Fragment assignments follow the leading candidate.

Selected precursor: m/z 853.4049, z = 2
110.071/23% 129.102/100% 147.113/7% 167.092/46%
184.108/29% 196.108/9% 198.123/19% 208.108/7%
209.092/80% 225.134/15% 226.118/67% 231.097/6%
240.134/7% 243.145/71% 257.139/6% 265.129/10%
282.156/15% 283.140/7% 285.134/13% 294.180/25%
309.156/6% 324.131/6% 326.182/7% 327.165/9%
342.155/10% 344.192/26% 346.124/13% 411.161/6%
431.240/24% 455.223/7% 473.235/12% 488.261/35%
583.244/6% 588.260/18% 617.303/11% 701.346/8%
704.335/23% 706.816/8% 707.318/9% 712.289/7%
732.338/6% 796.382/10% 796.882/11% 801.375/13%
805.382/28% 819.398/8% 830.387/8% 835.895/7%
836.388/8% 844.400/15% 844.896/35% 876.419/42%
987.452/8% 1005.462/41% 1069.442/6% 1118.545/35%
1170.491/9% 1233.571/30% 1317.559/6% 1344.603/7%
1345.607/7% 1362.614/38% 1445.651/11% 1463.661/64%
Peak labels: {"110.07": "imm. H", "129.10": "y1-H2O", "147.11": "y1", "225.13": "b2-H2O", "226.12": "b2-NH3", "231.10": "internal TE", "243.15": "b2", "257.14": "internal HF-CO", "285.13": "internal HF", "294.18": "y2", "324.13": "internal E[Carbamidomethyl]H", "326.18": "b3-H2O", "327.17": "b3-NH3", "344.19": "b3", "346.12": "internal TED", "411.16": "internal SE[Carbamidomethyl]H", "431.24": "y3", "455.22": "b4-H2O", "473.24": "b4", "588.26": "b5", "617.30": "y4", "701.35": "b6", "704.34": "y5", "706.82": "b12^2", "707.32": "b12^2 M+1", "732.34": "y12^2", "796.38": "y13^2", "796.88": "y13^2 M+1", "805.38": "y6", "830.39": "b7", "844.40": "parent-H2O^2", "844.90": "parent-NH3^2", "876.42": "y7", "987.45": "y8-H2O", "1005.46": "y8", "1118.55": "y9", "1233.57": "y10", "1344.60": "y11-H2O", "1345.61": "y11-H2O M+1", "1362.61": "y11", "1445.65": "y12-H2O", "1463.66": "y12"}
Sequence: NKTEDLEATSE[Carbamidomethyl]HFK, 45%; or NKTEDLEATSEH[Carbamidomethyl]FK, 30%

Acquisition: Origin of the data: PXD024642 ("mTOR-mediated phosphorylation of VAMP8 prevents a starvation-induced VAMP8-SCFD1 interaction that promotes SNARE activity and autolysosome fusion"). The specimen is from Homo sapiens. Cleavage enzyme: trypsin. Precursors were fragmented using HCD; instrument: LTQ Orbitrap.